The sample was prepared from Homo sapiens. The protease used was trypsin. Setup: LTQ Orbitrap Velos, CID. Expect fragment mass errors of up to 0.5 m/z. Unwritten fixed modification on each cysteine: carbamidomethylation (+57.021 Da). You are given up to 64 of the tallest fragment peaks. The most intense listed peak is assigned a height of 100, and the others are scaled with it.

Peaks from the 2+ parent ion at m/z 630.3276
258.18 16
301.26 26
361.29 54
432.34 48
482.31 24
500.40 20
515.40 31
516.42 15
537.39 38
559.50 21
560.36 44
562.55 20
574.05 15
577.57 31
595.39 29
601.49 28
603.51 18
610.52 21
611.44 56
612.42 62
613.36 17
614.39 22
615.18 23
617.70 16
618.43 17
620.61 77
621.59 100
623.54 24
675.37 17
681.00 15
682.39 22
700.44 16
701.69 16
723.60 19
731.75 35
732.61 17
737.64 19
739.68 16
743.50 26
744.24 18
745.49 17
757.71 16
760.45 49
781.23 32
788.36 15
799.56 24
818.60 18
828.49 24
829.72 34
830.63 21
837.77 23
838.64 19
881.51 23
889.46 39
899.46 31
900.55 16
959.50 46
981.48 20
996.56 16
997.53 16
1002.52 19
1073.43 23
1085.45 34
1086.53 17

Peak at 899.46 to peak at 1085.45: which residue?
Subtraction gives 185.99, which matches the residue mass of tryptophan (W) (186.08).

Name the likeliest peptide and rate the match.
SVALEEAQAWR
Chance of being right: 99%
Not ruled out: none found

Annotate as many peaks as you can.
258.18 b3+ | 361.29 y2+ | 432.34 y3+ | 482.31 b5-H2O+ | 500.40 b5+ | 537.39 y9++ | 560.36 y4+ | 614.39 y5-NH3+ | 621.59 precursor-H2O++ | 682.39 b7-H2O+ | 700.44 b7+ | 760.45 y6+ | 828.49 b8+ | 881.51 b9-H2O+ | 889.46 y7+ | 899.46 b9+ | 900.55 b9+ M+1 | 1002.52 y8+ | 1085.45 b10+ | 1086.53 b10+ M+1

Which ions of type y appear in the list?
y2, y3, y4, y6, y7, y8 and y9.

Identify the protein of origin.
Growth factor receptor-bound protein 7 (GRB7, Q14451), residues 393 to 403.

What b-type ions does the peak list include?
b3, b5, b7, b8, b9 and b10.

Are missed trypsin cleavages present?
Count: 0.